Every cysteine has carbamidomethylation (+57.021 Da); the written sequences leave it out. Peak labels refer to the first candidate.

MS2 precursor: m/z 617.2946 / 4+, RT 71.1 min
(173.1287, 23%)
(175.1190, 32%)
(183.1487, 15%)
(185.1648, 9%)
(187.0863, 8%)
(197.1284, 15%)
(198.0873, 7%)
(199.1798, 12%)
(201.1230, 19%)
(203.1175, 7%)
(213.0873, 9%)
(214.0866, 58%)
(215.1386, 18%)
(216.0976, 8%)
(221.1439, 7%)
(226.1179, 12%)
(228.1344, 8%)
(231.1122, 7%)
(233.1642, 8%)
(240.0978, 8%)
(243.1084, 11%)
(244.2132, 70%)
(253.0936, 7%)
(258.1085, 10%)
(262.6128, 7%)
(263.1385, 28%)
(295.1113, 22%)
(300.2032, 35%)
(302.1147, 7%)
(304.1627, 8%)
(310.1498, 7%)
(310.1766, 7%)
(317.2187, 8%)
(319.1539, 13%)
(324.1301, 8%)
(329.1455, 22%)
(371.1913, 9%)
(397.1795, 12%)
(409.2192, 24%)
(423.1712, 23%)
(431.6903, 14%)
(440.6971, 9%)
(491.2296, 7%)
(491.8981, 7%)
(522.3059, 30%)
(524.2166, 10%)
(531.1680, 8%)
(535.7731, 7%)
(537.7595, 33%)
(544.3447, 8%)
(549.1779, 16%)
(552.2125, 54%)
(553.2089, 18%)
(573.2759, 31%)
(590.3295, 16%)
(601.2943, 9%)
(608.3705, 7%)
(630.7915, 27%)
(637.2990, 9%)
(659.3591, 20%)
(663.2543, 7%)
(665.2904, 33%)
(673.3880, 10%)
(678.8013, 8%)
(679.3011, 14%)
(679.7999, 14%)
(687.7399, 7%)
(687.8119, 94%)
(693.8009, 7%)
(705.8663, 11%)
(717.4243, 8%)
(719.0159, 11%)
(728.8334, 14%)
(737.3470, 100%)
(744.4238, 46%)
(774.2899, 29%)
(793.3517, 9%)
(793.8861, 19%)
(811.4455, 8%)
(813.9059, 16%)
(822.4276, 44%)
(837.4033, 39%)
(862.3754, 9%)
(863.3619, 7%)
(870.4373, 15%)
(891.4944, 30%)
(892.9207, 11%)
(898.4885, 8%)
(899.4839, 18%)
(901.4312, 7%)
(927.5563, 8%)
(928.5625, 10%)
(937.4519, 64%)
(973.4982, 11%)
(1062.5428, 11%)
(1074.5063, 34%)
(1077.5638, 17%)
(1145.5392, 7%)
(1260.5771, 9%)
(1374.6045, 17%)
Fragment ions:
173.13,internal SI-CO
175.12,y1
198.09,internal QS-H2O
201.12,internal SI
216.10,internal QS
231.11,b2-CH4SO
240.10,internal QE-H2O
253.09,internal HD
258.11,internal QE
295.11,b2
324.13,internal DAH
329.15,internal VND
371.19,internal QEI
409.22,y3
423.17,b3
491.90,y12³⁺
522.31,y4
524.22,a4
537.76,y8²⁺
552.21,b4
573.28,y9²⁺
601.29,y15³⁺
630.79,y10²⁺
637.30,a5
659.36,y5
665.29,b5
678.80,y11-H2O²⁺
679.30,y11-NH3²⁺
679.80,y11-NH3²⁺ iso1
687.81,y11²⁺
728.83,y12-NH3²⁺
737.35,y12²⁺
793.35,b6
793.89,y13²⁺
822.43,y6
837.40,y14²⁺
862.38,b7-H2O
863.36,b7-NH3
892.92,y15-NH3²⁺
901.43,y15²⁺
937.45,y7
1074.51,y8
1145.54,y9
1260.58,y10
1374.60,y11
Potential peptides:
1. FM(ox)QEIQSIVNDAHDYHLSFR, 99%
PTMs: oxidation on M2 | Calculated monoisotopic mass: 2465.1434 Da | Mass error: +2.4 ppm | Share of listed intensity explained: 56% | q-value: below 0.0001 | Order not shown by the fragments: F1-M2, S18-F19
Likely also present: CPGM(ox)SPQWFAEQVGIK [z=3] - y3 317.22, y5 544.34, b5 549.18, y6 673.39, y7 744.42, b7 774.29, y8 891.49

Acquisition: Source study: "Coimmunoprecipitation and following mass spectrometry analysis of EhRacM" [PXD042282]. This one is from Entamoeba histolytica HM-1:IMSS. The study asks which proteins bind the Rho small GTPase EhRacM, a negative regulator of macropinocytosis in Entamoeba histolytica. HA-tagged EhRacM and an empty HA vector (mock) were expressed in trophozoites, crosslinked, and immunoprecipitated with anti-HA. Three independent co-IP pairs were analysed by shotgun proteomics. Digestion enzyme: trypsin. The instrument in this experiment was Orbitrap Fusion Lumos.